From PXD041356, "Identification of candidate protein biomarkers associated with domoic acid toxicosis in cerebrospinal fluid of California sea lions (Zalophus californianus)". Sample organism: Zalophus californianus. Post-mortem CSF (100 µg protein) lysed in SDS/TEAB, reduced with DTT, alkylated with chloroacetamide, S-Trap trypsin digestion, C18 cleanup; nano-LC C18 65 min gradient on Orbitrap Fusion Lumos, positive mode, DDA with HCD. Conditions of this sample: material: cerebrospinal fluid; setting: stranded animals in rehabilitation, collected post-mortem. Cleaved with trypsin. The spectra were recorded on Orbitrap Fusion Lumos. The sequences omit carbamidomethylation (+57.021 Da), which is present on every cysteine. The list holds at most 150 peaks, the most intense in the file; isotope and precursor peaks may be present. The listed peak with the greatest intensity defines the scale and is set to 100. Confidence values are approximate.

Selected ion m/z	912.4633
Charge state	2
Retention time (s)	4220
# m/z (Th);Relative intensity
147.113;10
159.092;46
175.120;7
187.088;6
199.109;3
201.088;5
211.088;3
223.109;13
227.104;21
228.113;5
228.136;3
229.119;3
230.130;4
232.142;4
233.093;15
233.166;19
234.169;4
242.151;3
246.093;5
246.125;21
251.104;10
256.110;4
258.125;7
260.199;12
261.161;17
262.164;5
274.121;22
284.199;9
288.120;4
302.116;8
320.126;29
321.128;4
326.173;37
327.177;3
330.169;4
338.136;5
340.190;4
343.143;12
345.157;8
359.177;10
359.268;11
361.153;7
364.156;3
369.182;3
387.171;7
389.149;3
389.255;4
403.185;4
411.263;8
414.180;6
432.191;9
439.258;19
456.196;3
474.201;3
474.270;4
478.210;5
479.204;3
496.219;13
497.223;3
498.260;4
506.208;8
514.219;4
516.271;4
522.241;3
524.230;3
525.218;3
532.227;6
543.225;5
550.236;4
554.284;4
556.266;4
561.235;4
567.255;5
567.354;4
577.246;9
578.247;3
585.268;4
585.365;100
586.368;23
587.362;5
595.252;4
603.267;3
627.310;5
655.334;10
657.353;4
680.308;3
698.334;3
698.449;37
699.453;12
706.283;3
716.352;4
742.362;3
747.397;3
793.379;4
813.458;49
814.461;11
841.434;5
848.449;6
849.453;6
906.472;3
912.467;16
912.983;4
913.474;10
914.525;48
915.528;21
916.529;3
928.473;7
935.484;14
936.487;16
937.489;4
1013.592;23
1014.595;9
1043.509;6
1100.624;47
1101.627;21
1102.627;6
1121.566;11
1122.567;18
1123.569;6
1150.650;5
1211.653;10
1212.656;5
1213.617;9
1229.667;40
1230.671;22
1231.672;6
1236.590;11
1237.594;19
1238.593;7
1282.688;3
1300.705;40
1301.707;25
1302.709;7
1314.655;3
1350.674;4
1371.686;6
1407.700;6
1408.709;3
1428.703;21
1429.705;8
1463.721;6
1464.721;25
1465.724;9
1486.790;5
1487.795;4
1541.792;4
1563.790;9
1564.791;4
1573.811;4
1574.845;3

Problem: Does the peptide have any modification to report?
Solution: No, nothing to report.

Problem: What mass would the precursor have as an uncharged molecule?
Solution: The neutral mass is 1822.912 Da, from (m/z − 1.00728) × 2.

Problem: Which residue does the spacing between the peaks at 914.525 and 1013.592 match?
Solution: The match is valine (V): gap 99.067, residue mass 99.068.

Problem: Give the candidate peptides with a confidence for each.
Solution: YSSWAESVTDLPEVIK (confidence 0.99)

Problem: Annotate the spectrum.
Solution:
m/z 147.113: y1
m/z 159.092: immonium W
m/z 199.109: internal-PE-CO
m/z 201.088: internal-AE
m/z 223.109: a2
m/z 227.104: internal-PE
m/z 229.119: internal-DL
m/z 230.130: internal-WA-CO
m/z 233.093: b2-H2O
m/z 246.125: internal-SW-CO
m/z 251.104: b2
m/z 256.110: internal-SW-H2O
m/z 258.125: internal-WA
m/z 260.199: y2
m/z 274.121: internal-SW
m/z 288.120: internal-AES
m/z 320.126: b3-H2O
m/z 321.128: b3-H2O M+1
m/z 326.173: internal-DLP
m/z 327.177: internal-DLP M+1
m/z 330.169: internal-TDL
m/z 338.136: b3
m/z 340.190: internal-LPE
m/z 343.143: internal-SSW-H2O
m/z 345.157: internal-SWA
m/z 359.268: y3
m/z 361.153: internal-SSW
m/z 387.171: internal-WAE
m/z 403.185: internal-SVTD
m/z 432.191: internal-SSWA
m/z 439.258: internal-LPEV
m/z 474.201: internal-SWAE
m/z 506.208: b4-H2O
m/z 567.255: a5
m/z 567.354: y5-H2O
m/z 577.246: b5-H2O
m/z 578.247: b5-H2O M+1
m/z 585.365: y5
m/z 586.368: y5 M+1
m/z 595.252: b5
m/z 698.449: y6
m/z 699.453: y6 M+1
m/z 706.283: b6-H2O
m/z 912.467: precursor 2+
m/z 914.525: y8
m/z 915.528: y8 M+1
m/z 916.529: y8 M+2
m/z 1013.592: y9
m/z 1014.595: y9 M+1
m/z 1100.624: y10
m/z 1101.627: y10 M+1
m/z 1102.627: y10 M+2
m/z 1211.653: y11-H2O
m/z 1212.656: y11-H2O M+1
m/z 1229.667: y11
m/z 1230.671: y11 M+1
m/z 1231.672: y11 M+2
m/z 1282.688: y12-H2O
m/z 1300.705: y12
m/z 1301.707: y12 M+1
m/z 1302.709: y12 M+2
m/z 1486.790: y13
m/z 1487.795: y13 M+1
m/z 1573.811: y14
Likely co-fragmented peptide: LFVGGLDWSTTQETLR, 2+, precursor 911.97. Ions: y1 175.120, b2 261.161, y3 389.255, b5 474.270, b6 587.362, y7 848.449, y8 935.484, y9 1121.566, y10 1236.590, y13 1463.721